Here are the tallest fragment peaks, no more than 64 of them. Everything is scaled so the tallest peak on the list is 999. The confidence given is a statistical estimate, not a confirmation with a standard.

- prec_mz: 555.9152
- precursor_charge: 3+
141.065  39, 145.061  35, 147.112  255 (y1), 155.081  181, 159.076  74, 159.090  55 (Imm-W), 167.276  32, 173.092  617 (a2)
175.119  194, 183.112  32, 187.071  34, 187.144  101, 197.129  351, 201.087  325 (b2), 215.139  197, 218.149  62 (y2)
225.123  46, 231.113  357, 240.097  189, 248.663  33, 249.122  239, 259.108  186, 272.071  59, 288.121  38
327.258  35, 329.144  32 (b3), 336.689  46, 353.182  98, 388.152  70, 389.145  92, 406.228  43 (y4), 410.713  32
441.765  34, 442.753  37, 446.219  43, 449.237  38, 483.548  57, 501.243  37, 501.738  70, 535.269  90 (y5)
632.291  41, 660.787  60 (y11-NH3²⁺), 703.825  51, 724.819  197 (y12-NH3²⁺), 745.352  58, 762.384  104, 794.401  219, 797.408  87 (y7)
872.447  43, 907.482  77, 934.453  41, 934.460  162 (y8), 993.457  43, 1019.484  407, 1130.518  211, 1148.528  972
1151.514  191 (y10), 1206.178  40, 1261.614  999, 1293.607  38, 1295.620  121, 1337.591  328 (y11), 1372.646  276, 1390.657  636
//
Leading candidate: AEQWGC(+57.02)HYVETSAK [99%]
PTMs: carbamidomethylation on C6; Formula: C72H104N20O24S; Calculated monoisotopic mass: 1664.7253 Da; Precursor mass error: -0.9 ppm; Explained intensity: 25%; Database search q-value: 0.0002

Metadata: Source organism: Caenorhabditis elegans. Sample conditions: material: whole worm lysate, RNA bait pulldown; time: gravid adult; medium: NGM plates with E. coli HB101. Proteins were digested with trypsin. Instrument used: Q Exactive. Fragment peaks have been charge-reduced to 1+ wherever their charge could be determined.